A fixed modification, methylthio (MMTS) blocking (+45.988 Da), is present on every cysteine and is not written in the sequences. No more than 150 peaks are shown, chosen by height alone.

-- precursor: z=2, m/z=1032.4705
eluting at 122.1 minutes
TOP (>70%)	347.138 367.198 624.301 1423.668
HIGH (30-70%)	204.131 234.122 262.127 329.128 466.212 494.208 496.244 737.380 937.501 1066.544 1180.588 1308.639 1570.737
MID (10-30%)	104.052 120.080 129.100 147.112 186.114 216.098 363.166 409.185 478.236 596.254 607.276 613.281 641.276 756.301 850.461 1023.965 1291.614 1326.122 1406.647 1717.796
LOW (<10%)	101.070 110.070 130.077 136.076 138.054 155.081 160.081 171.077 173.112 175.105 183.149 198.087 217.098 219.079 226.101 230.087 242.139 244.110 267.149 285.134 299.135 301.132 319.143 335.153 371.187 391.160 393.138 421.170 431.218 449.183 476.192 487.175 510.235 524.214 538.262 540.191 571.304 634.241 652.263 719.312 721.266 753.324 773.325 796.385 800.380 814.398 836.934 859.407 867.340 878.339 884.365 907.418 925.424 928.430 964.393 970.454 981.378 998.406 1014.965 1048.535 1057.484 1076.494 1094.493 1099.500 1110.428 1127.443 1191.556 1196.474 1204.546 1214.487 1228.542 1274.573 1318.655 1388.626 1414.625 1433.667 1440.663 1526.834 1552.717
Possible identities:
1. MTNFFDQNESLIQEYGK	99%
Molecular formula: C91H134N22O31S | Monoisotopic mass: 2062.9306 Da | Mass error: -2.0 ppm | Intensity explained: 78% | From protein: Hsp90 chaperone protein kinase-targeting subunit (HPBE_LOCUS13718, A0A183FYJ0) | Protein's organism: Heligmosomoides polygyrus | Measured neutral mass: 2062.926 Da | Order taken from the database: M1-N3
Peaks accounted for: 101.070 -> immonium Q, 104.052 -> immonium M, 120.080 -> immonium F, 136.076 -> immonium Y, 147.112 -> y1, 198.087 -> int(TN-18), 204.131 -> y2, 216.098 -> int(TN), 319.143 -> a3, 329.128 -> b3-18, 347.138 -> b3, 363.166 -> int(TNF), 367.198 -> y3, 391.160 -> int(FDQ), 409.185 -> int(NFF), 421.170 -> int(QEY), 466.212 -> a4, 476.192 -> b4-18, 478.236 -> y4-18, 487.175 -> int(DQNE), 494.208 -> b4, 496.244 -> y4, 510.235 -> int(TNFF), 524.214 -> int(NFFD), 607.276 -> y5-17, 613.281 -> a5, 624.301 -> y5, 641.276 -> b5, 737.380 -> y6, 756.301 -> b6, 850.461 -> y7, 859.407 -> y14^2+, 867.340 -> b7-17, 884.365 -> b7, 907.418 -> y15-18^2+, 937.501 -> y8, 981.378 -> b8-17, 998.406 -> b8, 1023.965 -> p-17^2+, 1048.535 -> y9-18, 1066.544 -> y9, 1110.428 -> b9-17, 1127.443 -> b9, 1180.588 -> y10, 1196.474 -> b10-18, 1214.487 -> b10, 1291.614 -> y11-17, 1308.639 -> y11, 1406.647 -> y12-17, 1423.668 -> y12, 1440.663 -> b12, 1552.717 -> y13-18, 1570.737 -> y13, 1717.796 -> y14

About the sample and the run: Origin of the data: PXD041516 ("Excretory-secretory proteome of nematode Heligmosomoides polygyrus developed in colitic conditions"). Sample: Heligmosomoides polygyrus bakeri. Sample conditions: material: excretory-secretory products; time: L4 stage (6 days post infection). Digested with trypsin. Instrument for these spectra: LTQ Orbitrap Elite.